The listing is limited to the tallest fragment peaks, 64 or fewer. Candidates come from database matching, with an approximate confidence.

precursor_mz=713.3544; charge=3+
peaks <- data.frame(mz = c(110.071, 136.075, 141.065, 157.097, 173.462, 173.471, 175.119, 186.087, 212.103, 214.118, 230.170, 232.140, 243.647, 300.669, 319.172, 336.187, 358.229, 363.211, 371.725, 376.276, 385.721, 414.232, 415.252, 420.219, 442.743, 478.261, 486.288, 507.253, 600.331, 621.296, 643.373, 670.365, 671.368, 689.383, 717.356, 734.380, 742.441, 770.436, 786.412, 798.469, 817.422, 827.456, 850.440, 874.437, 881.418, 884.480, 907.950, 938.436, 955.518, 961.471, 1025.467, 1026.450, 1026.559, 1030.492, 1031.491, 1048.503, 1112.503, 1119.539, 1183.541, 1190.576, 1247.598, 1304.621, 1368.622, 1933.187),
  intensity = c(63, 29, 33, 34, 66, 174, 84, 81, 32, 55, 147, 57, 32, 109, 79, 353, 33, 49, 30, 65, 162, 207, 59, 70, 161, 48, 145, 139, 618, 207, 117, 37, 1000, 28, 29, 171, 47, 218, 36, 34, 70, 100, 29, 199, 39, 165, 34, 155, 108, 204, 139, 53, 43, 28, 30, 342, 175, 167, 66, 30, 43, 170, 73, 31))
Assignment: [+229.1629]-GAGANAVGGAASSGM[+15.9949]LNSTSGR (very strong)
Modifications: a TMT 6/10/11-plex tag on the N-terminus and oxidation on M15
Formula: C81[13C]4H145N28[15N]O33S
Precursor error: +1.3 ppm
Organism: Chaetomium thermophilum
Observed mass: 2137.041 Da
Stretches of unproven order: G1-A2
Ion assignments: 671.368 b6; 600.331 b5; 1048.503 y11-CH4SO; 770.436 b7; 621.296 y6; 961.471 y10-CH4SO; 874.437 y9-CH4SO; 1112.503 y11; 734.380 y7; 1304.621 y15-CH4SO; 1119.539 y12-CH4SO; 884.480 b9; 938.436 y9; 230.170 whole tag; 486.288 b4; 1025.467 y10; 507.253 y5; 643.373 a6; 955.518 b10; 827.456 b8; 175.119 y1; 186.087 int AN; 319.172 y3; 1368.622 y15; 420.219 y4; 817.422 y8-CH4SO; 1183.541 y12; 415.252 b3; 232.140 y2; 214.118 int VGG; 742.441 a7; 1247.598 y14-CH4SO; 1026.559 b11; 881.418 y8; 157.097 int VG; 358.229 b2; 1190.576 y13-CH4SO; 717.356 y7-NH3

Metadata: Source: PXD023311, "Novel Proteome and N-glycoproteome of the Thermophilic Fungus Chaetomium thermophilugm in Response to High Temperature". This sample is of Thermochaetoides thermophila origin. Conditions of this sample: strain: CGMCC 3.17990; material: mycelium; medium: CCM medium; time: 3 days growth; temperature: 30, 50 and 55 °C mixed in one TMT set; fraction: 3. Protease: trypsin. Spectra from Q Exactive Plus, fragmentation method HCD.